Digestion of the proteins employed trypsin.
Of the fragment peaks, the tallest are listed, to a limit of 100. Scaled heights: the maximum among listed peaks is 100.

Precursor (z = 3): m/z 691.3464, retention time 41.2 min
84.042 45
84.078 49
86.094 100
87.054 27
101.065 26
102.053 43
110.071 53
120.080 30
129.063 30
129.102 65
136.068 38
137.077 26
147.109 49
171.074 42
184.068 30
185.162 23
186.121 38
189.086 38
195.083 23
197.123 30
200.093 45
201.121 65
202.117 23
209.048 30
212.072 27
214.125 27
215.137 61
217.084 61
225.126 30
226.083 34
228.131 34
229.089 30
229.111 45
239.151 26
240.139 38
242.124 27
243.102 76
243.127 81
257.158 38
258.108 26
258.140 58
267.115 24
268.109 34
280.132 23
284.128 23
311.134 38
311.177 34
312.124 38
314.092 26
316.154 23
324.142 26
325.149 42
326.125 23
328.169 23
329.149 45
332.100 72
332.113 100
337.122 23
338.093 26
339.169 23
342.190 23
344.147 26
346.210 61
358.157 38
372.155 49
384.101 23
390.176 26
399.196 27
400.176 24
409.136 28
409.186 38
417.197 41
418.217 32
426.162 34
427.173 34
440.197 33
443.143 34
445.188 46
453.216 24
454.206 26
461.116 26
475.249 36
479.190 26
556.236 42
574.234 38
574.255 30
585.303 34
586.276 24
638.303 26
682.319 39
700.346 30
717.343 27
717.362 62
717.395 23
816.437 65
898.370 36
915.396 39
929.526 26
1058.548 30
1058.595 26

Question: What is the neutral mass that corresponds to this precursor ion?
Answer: Neutral mass = 3 × (m/z − 1.00728) = 2071.017 Da.

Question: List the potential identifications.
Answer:
* TDDLELNNVEIVNQEAQK: confident

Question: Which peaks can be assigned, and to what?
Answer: 86.09: imm. L/I | 87.05: imm. N | 102.05: imm. E | 129.10: y1-18 | 189.09: a2 | 217.08: b2 | 258.14: y2-17 | 314.09: b3-18 | 332.11: b3 | 344.15: int. DDL | 346.21: y3 | 417.20: a4 | 445.19: b4 | 475.25: y4 | 556.24: b5-18 | 574.23: b5 | 585.30: y5-18 | 586.28: y5-17 | 717.34: y6 | 816.44: y7 | 898.37: b8-17 | 915.40: b8 | 1058.55: y9